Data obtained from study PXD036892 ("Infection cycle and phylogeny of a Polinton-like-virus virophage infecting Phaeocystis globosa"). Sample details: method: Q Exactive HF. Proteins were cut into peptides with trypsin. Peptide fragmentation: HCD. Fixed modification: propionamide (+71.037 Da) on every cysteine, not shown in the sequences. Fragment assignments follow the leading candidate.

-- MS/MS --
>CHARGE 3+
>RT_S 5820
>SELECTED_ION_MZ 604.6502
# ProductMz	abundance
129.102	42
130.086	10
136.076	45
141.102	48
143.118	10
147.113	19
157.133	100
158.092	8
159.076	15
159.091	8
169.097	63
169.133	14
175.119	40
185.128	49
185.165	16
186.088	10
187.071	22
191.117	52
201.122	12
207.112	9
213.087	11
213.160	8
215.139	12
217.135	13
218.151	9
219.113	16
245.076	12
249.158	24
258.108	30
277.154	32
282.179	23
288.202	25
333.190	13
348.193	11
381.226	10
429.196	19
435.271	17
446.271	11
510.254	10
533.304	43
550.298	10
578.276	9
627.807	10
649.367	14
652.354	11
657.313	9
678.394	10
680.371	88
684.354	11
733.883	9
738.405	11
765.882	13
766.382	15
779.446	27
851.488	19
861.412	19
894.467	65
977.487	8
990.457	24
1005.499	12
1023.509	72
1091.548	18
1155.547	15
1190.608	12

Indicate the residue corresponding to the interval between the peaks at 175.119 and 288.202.
The gap equals 113.083 and corresponds to leucine or isoleucine (L/I), which has a residue mass of 113.084.

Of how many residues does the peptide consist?
It has 15 residues.

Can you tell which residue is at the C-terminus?
Arginine, symbol R.

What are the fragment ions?
894.467 y7
169.097 b2
141.102 a2
136.076 imm(Y)
175.119 y1
288.202 y2
282.179 b3
1091.548 y9-CH4SO
435.271 y3
1155.547 y9
766.382 y12²⁺ iso1
765.882 y12²⁺
1190.608 y10-CH4SO
1005.499 b9
652.354 y11-CH4SO²⁺
348.193 int. ALY
684.354 y11²⁺
550.298 y4
678.394 y5
627.807 y10²⁺
733.883 y12-CH4SO²⁺
578.276 y9²⁺
158.092 y1-NH3

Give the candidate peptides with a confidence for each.
1. PALYLVNM[Oxidation]SEKDFIR (99%)